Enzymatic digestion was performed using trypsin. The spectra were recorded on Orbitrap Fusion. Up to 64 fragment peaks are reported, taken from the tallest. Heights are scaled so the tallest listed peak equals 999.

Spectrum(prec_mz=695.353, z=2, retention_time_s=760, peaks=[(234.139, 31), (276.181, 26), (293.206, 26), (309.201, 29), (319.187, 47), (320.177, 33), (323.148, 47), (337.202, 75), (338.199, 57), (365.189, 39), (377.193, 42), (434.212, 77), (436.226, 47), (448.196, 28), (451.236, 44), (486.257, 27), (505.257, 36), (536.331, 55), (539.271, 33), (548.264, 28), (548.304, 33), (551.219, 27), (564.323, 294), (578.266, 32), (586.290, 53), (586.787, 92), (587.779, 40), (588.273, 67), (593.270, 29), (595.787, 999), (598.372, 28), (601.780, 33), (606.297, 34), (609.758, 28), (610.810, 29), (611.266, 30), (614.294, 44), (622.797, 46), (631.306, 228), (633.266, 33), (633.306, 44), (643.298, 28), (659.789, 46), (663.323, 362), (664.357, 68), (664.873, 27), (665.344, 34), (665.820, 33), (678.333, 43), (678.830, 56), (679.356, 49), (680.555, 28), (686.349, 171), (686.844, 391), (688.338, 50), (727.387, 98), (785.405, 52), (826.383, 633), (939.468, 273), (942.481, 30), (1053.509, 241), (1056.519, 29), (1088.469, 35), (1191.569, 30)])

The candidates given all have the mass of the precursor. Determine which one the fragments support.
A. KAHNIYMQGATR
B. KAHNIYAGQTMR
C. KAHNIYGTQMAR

Option C, KAHNIYGTQMAR. Matches among the b and y ions: 10 for A, 10 for B and 13 for C.

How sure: 0.99
Fragment matches: y10++ at 595.787; y7 at 826.383; parent-NH3++ at 686.844; y6 at 663.323; b5 at 564.323; y8 at 939.468; y9 at 1053.509; y11++ at 631.306; parent-H2O++ at 686.349; b6 at 727.387; y10-H2O++ at 586.787; b4-NH3 at 434.212; b3 at 337.202; a5 at 536.331; b3-H2O at 319.187; int(AHNI) at 436.226; y11-NH3++ at 622.797; b4 at 451.236; y3 at 377.193; int(HNI) at 365.189; y4 at 505.257; y5 at 606.297; a3 at 309.201